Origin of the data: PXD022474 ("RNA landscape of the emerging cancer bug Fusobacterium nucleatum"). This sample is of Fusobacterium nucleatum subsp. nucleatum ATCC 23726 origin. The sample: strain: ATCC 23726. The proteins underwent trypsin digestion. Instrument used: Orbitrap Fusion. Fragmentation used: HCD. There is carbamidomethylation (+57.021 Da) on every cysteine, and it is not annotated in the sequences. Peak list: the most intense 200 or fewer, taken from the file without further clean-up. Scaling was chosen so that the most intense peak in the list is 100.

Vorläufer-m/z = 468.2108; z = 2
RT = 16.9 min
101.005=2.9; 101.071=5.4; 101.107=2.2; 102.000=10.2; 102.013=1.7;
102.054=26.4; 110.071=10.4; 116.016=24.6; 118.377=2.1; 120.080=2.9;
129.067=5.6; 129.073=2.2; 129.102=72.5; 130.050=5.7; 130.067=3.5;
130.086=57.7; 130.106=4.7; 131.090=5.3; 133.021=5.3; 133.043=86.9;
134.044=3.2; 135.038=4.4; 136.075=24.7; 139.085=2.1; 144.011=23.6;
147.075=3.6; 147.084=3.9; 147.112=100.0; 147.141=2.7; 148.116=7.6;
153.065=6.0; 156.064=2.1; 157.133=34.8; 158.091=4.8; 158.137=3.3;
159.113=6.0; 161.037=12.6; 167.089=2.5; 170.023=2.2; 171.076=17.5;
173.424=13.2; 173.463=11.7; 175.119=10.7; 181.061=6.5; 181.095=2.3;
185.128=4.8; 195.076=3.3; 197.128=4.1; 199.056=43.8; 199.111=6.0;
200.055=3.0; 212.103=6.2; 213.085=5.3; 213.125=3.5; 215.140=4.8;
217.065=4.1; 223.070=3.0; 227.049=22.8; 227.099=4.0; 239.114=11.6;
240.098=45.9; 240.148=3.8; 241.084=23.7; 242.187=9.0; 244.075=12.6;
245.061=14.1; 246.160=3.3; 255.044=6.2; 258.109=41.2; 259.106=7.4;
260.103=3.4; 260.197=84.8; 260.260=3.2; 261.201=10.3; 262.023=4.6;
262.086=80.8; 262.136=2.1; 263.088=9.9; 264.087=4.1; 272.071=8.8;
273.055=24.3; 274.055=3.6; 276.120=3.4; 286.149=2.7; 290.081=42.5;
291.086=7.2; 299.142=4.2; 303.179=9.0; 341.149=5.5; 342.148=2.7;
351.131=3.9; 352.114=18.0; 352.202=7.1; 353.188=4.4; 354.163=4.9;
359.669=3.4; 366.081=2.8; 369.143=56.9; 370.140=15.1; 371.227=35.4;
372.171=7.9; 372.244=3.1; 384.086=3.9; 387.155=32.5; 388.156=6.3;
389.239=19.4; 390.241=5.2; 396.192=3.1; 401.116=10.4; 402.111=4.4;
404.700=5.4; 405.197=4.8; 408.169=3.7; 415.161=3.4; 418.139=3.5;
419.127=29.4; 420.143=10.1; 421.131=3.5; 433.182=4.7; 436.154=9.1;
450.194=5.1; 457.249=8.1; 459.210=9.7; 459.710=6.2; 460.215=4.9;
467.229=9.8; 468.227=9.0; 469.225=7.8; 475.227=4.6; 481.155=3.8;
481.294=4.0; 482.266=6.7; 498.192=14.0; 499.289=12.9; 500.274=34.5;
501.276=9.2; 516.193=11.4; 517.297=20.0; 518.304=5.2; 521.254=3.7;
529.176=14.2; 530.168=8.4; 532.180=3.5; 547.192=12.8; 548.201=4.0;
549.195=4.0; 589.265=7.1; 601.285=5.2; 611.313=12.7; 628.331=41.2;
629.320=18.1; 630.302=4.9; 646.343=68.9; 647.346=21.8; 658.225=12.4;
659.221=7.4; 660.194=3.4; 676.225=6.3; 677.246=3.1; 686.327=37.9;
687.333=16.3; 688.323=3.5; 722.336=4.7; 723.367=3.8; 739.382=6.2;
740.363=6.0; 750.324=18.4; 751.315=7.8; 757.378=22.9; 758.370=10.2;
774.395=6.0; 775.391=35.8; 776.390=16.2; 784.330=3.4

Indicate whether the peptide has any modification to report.
No, nothing to report.

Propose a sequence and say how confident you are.
CEEQELK
Match confidence: 0.99

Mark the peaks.
147.112 → y1
133.043 → a1
260.197 → y2
262.086 → a2
129.102 → y1-H2O
646.343 → y5
130.086 → y1-NH3
369.143 → int EEQ-H2O
240.098 → int EQ-H2O
290.081 → b2
258.109 → int EQ
628.331 → y5-H2O
775.391 → y6
371.227 → y3-H2O
500.274 → y4-NH3
387.155 → int EEQ
419.127 → b3
102.054 → imm(E)
757.378 → y6-H2O
647.346 → y5 13C
517.297 → y4
389.239 → y3
629.320 → y5-NH3
776.390 → y6 13C
529.176 → b4-H2O
499.289 → y4-H2O
547.192 → b4
658.225 → b5-H2O
516.193 → int EEQE
401.116 → b3-H2O
261.201 → y2 13C
758.370 → y6-NH3
263.088 → a2 13C
459.210 → p-H2O(2+)
501.276 → y4-NH3 13C
242.187 → y2-H2O
272.071 → b2-H2O
148.116 → y1 13C
291.086 → b2 13C
676.225 → b5
388.156 → int EEQ 13C
459.710 → p-H2O(2+) 13C
101.071 → imm(Q)
131.090 → y1-NH3 13C
518.304 → y4 13C
390.241 → y3 13C
460.215 → p-H2O(2+) 13C2
134.044 → a1 13C
101.107 → imm(K)